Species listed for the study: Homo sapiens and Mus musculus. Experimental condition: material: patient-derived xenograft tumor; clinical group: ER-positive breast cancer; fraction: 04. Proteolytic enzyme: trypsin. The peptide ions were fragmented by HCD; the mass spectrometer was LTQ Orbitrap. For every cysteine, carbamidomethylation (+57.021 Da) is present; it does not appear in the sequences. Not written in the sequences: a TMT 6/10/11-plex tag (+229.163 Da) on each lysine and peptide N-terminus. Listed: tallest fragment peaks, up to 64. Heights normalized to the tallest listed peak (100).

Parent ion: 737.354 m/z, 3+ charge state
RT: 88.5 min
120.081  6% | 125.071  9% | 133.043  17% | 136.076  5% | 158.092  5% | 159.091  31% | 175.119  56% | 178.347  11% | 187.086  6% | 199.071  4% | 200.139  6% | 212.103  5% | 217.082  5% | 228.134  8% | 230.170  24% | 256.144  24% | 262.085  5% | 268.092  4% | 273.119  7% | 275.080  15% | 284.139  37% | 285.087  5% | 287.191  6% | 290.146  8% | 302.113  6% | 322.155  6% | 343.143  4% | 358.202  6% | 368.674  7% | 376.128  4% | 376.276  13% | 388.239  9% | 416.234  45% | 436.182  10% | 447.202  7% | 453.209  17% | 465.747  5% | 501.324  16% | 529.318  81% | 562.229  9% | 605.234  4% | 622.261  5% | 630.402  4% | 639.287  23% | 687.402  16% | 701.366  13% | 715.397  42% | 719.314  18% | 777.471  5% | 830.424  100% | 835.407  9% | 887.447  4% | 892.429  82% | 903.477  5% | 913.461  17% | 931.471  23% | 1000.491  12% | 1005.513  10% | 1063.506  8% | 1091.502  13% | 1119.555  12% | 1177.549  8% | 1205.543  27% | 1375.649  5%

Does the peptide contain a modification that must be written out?
No, none to report.

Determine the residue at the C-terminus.
Residue: arginine (R).

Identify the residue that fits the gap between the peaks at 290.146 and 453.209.
Peak-to-peak difference 163.063; matches tyrosine (Y), residue mass 163.063.

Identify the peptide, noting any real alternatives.
GELWDTCNIGVPWYDR - 99%

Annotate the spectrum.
[(133.043, "imm. C(cam)"), (136.076, "imm. Y"), (158.092, "y1-NH3"), (159.091, "imm. W"), (175.119, "y1"), (199.071, "internal DT-H2O"), (200.139, "internal NI-CO"), (217.082, "internal DT"), (228.134, "internal NI"), (230.170, "whole tag"), (256.144, "internal PW-CO"), (262.085, "internal TC"), (273.119, "y2-NH3"), (275.080, "internal CN"), (284.139, "internal PW"), (287.191, "b1"), (290.146, "y2"), (302.113, "internal WD"), (368.674, "y5²⁺"), (376.128, "internal TCN"), (388.239, "a2"), (416.234, "b2"), (436.182, "y3-NH3"), (447.202, "internal PWY"), (453.209, "y3"), (501.324, "a3"), (529.318, "b3"), (562.229, "internal PWYD"), (622.261, "y4-NH3"), (639.287, "y4"), (687.402, "a4"), (715.397, "b4"), (719.314, "y5-NH3"), (830.424, "b5"), (835.407, "y6"), (892.429, "y7"), (903.477, "a6"), (913.461, "b6-H2O"), (931.471, "b6"), (1005.513, "y8"), (1063.506, "a7"), (1091.502, "b7"), (1119.555, "y9"), (1177.549, "a8"), (1205.543, "b8"), (1375.649, "b10")]

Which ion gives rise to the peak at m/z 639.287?
It is y4 at m/z 639.287: the last 4 residues (WYDR), charge 1+.

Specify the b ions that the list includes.
b1, b2, b3, b4, b5, b6, b7, b8 and b10.

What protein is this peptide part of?
Glycogen [starch] synthase, muscle (GYS1, P13807, Homo sapiens), residues 131 to 146 (shared; other genes: 1).